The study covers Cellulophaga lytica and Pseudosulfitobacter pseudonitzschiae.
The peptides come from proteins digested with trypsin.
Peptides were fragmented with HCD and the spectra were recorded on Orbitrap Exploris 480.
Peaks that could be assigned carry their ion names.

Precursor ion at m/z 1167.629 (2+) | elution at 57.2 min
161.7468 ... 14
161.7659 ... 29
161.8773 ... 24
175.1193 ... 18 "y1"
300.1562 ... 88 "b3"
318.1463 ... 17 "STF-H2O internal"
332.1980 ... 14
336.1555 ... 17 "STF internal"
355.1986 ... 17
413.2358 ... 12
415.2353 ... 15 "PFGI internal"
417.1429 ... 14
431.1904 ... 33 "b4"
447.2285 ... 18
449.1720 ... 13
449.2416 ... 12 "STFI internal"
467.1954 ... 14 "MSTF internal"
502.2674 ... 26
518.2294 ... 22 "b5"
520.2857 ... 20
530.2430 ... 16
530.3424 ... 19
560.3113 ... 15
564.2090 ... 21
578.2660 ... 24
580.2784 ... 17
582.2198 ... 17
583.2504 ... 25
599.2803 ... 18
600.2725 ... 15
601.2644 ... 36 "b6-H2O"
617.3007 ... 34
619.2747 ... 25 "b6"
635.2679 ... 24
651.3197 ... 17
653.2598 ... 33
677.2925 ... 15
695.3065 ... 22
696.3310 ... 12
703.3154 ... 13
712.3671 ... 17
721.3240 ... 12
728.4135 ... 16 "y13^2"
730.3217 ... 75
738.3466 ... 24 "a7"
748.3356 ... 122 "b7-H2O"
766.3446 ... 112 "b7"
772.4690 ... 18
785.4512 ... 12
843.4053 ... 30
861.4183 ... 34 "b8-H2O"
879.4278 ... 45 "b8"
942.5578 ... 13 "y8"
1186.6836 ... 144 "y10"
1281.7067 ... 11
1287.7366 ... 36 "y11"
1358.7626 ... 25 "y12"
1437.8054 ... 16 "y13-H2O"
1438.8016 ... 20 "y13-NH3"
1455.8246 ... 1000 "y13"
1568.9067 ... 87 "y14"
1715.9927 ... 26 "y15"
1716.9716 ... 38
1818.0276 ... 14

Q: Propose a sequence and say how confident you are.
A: ALDMSTFIPATPFGILELLER
Conf.: secure

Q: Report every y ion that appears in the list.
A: y1, y8, y10, y11, y12, y13, y14 and y15.

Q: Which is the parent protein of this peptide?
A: Bifunctional protein FolD (folD, F0RF32, Cellulophaga lytica), residues 130 to 150.